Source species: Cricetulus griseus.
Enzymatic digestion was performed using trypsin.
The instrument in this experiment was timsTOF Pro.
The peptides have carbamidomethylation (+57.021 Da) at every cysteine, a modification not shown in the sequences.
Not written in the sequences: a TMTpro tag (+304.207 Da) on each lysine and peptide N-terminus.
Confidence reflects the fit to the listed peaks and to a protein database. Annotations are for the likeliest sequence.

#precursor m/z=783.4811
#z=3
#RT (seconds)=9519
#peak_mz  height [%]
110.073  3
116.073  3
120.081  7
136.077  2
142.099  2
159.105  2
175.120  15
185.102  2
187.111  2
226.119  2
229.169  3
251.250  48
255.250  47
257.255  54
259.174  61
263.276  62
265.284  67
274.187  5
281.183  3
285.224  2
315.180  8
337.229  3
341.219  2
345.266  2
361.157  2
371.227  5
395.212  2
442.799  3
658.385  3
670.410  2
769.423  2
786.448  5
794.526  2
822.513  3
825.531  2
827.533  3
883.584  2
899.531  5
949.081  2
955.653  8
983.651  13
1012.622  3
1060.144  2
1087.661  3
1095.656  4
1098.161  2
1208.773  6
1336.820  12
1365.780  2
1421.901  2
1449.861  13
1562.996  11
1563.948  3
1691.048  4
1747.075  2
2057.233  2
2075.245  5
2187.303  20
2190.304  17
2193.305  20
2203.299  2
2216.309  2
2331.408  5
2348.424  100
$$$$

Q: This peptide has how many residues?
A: Length: 15 residues.

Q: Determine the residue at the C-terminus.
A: Arginine [R].

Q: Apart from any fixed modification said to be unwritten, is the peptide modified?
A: No reportable modification.

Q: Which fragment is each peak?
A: y1 +R = 175.120; y2 +V = 274.187; y6 = 658.385; y7 +Q = 786.448; y8 +L = 899.531; y9 +I = 1012.622; y12 +PQQ = 1365.780; y14++ +KV = 949.081; b2++ +FK = 442.799; b3 +V = 983.651; b5 +PQ = 1208.773; b6 +Q = 1336.820; b8 +IL = 1562.996; b9 +Q = 1691.048; b13 = 2075.245; b14++ +V = 1087.661; y7-NH3 = 769.423; b13-H2O = 2057.233; a3 = 955.653; prec = 2348.424; imm F = 120.081

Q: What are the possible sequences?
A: FKVPQQILQGLVDVR
Estimated probability: 99%
Lower-ranked matches: -

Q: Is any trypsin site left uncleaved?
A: Missed cleavage count: 1; located after K2.